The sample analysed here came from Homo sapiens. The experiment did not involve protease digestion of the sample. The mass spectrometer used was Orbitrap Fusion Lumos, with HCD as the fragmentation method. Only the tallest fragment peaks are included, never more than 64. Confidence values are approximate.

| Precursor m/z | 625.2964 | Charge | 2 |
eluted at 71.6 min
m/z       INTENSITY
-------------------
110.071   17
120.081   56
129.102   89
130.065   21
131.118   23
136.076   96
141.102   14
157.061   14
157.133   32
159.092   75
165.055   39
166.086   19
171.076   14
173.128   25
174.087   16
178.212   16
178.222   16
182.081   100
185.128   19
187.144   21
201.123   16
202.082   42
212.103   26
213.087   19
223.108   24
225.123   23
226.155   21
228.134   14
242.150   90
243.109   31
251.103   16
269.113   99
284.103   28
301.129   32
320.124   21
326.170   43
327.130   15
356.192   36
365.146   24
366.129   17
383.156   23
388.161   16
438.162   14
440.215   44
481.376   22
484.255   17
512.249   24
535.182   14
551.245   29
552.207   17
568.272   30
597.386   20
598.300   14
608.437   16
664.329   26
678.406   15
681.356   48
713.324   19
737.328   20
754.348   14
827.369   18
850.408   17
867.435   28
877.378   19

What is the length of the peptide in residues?
10 residues long.

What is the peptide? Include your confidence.
IQNPDLWNSY [0.99]

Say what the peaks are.
182.081 y1
269.113 y2
383.156 y3
242.150 b2
356.192 b3
568.272 b5
681.356 b6
867.435 b7
251.103 y2-18
365.146 y3-18
366.129 y3-17
552.207 y4-17
877.378 y7-17
225.123 b2-17
551.245 b5-17
664.329 b6-17
850.408 b7-17
174.087 NS-28 internal
202.082 NS internal
212.103 NP internal
213.087 PD internal
243.109 QN internal
301.129 WN internal
326.170 PDL internal
327.130 NPD internal
388.161 WNS internal
440.215 NPDL internal
512.249 PDLW internal
713.324 PDLWNS internal
136.076 immonium Y
159.092 immonium W

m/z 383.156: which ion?
The ion observed at m/z 383.156 is y3. It represents the last 3 residues (NSY), charge 1+.

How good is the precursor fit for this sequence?
m/z (calc) = 625.2960; error = +0.6 ppm.

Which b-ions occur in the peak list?
b2, b3, b5, b6 and b7.